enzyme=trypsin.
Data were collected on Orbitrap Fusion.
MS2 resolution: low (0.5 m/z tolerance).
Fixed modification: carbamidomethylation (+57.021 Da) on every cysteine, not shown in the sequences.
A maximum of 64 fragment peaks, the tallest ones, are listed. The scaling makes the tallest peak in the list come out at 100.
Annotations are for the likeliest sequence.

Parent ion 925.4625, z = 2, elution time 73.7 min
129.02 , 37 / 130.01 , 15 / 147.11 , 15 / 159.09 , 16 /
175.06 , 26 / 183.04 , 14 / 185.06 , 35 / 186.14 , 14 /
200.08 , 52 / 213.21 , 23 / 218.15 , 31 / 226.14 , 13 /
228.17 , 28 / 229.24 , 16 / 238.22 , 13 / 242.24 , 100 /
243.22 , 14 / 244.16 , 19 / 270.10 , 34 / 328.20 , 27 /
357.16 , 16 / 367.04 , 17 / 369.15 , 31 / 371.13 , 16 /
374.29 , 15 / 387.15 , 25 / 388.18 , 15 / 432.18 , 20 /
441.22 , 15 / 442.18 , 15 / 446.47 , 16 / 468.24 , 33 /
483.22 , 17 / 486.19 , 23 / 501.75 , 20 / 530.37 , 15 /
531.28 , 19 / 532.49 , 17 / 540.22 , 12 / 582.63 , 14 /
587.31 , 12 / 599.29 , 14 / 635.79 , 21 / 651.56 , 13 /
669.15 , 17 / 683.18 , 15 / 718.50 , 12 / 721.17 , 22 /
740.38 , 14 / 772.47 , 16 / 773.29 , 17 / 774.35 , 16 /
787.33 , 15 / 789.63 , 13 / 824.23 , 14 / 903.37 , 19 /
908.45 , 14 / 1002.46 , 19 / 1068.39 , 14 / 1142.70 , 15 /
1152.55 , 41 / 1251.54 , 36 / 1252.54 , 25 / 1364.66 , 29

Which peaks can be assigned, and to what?
1152.55 is y(9)+, 129.02 is y(1)-H2O+, 1251.54 is y(10)+, 468.24 is b(5)-H2O+, 369.15 is b(4)-H2O+, 1364.66 is y(11)+, 1252.54 is y(10)+ M+1, 387.15 is b(4)+, 486.19 is b(5)+, 244.16 is a(3)+, 159.09 is b(2)+, 357.16 is y(3)-NH3+, 374.29 is y(3)+, 147.11 is y(1)+, 908.45 is y(7)+, 599.29 is b(6)+

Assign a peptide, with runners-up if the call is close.
#1 GTLDVLVDEEEFEARK (confidence 0.99)

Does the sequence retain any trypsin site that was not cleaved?
Yes, 1: after R15.